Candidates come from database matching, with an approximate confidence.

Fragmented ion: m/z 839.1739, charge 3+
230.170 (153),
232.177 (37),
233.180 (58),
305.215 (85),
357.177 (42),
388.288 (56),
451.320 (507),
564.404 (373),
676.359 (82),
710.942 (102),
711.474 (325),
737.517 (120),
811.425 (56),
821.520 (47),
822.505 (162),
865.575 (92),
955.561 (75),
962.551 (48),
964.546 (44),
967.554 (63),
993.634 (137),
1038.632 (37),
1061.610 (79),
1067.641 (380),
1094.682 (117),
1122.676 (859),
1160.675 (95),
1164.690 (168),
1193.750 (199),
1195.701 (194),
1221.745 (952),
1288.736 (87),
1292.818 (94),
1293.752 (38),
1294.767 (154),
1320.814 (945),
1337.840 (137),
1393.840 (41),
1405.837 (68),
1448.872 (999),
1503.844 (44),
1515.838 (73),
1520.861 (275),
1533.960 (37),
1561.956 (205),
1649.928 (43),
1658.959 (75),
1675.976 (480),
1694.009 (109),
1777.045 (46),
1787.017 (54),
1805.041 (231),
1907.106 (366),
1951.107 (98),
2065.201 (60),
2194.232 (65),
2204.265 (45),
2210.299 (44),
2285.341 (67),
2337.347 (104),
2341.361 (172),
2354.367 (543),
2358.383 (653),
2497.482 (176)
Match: (tmtpro)-K(tmtpro)QQEVVQIDQFLK(tmtpro), probability 99%
Mass error: +0.3 ppm; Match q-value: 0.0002; Protein match: F-box protein 41 (Fbxo41, A0A0G2K9A9); Protein's organism: Rattus norvegicus; Neutral mass: 2514.500 Da; Stretches of unproven order: D9-Q10
Fragment annotation: 451.320 is y1 | 564.404 is y2 | 711.474 is y3 | 1067.641 is y6 | 1195.701 is y7 | 1294.767 is y8 | 1393.840 is y9 | 737.517 is b1 | 865.575 is b2 | 993.634 is b3 | 1122.676 is b4 | 1221.745 is b5 | 1320.814 is b6 | 1448.872 is b7 | 1561.956 is b8 | 1805.041 is b10 | 2065.201 is b12 | 821.520 is y4-H2O | 822.505 is y4-NH3 | 1658.959 is b9-H2O | 1787.017 is b10-H2O | 967.554 is b11-H2O 2+ | 1094.682 is a4 | 1193.750 is a5 | 1292.818 is a6 | 1533.960 is a8 | 1777.045 is a10 | 357.177 is int(QEV) | 305.215 is cleaved tag

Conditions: Sample origin: Rattus norvegicus. Conditions of this sample: material: hippocampus; time: young adult (8 weeks old at start); tmt mix: ethanol gavage and water gavage rats; fraction: 10. For digestion, trypsin was used. Mass spectrometer used: Q Exactive HF.